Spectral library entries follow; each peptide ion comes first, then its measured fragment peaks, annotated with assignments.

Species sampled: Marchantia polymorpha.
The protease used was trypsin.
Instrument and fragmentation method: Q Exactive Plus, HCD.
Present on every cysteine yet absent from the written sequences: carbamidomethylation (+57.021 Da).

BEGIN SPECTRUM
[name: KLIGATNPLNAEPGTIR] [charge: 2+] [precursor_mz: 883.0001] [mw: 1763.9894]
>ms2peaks
100.930 <12>,
110.071 <18>,
118.724 <11>,
118.824 <13>,
127.086 <19> = PG-28 internal,
129.101 <46>,
136.075 <22>,
141.356 <13>,
144.681 <10>,
155.080 <16> = PG internal,
165.563 <11>,
175.119 <37> = y(1),
197.164 <12>,
211.005 <14>,
266.466 <12>,
347.978 <18>,
348.623 <14>,
348.931 <17>,
355.268 <18> = b(3),
474.540 <18>,
475.033 <17>,
528.590 <14>,
543.321 <68> = y(5),
582.252 <25>,
672.358 <21> = y(6),
683.395 <19>,
684.256 <13>,
698.417 <28> = b(7),
743.400 <31> = y(7),
762.404 <18> = y(15)(2+),
873.992 <16> = precursor-18(2+),
874.479 <25> = precursor-17(2+),
971.450 <14>,
1067.585 <100> = y(10),
1068.555 <19>,
1070.482 <33>,
1181.619 <29> = y(11),
1182.564 <27>,
1282.654 <34> = y(12),
1410.698 <40> = y(14)
END SPECTRUM
Confidence in the match: very strong